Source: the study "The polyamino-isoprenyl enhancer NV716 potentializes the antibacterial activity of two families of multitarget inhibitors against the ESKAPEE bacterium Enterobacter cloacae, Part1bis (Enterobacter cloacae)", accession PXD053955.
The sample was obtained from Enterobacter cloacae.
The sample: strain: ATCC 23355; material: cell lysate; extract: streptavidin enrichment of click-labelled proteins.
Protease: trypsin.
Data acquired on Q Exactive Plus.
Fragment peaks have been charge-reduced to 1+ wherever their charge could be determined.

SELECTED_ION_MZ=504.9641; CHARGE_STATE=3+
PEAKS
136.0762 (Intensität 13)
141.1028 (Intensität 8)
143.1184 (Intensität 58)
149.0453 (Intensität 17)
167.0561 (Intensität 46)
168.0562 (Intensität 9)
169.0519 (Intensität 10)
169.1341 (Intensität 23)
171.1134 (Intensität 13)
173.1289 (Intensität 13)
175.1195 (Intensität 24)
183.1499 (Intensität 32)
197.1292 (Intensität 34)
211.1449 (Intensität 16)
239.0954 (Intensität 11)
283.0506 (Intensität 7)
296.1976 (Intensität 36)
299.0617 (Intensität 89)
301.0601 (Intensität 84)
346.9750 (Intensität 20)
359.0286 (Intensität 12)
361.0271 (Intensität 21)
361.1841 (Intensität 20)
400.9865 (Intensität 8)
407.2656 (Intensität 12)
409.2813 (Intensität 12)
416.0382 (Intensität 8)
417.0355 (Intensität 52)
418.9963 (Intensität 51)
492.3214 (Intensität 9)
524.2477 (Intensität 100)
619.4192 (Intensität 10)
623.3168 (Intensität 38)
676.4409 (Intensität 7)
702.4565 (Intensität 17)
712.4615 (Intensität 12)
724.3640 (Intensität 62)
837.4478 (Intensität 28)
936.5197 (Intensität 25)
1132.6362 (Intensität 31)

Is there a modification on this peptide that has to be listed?
Nope.

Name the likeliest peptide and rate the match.
* GLPIPVVITVYADR (0.99)

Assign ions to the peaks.
y1: 175.1195
y3: 361.1841
y4: 524.2477
y5: 623.3168
y6: 724.3640
y7: 837.4478
y8: 936.5197
y10: 1132.6362
b2: 171.1134
b7: 676.4409
a2: 143.1184
internal PVV: 296.1976
internal PIPV: 407.2656
internal IPVV: 409.2813
internal PIPVVI: 619.4192
Y immonium: 136.0762

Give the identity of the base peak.
m/z 524.2477: y4, the last 4 residues (YADR), charge 1+.

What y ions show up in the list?
y1, y3, y4, y5, y6, y7, y8 and y10.

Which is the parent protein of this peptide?
Large ribosomal subunit protein uL11 (rplK, A0A157JK15), residues 52 to 65.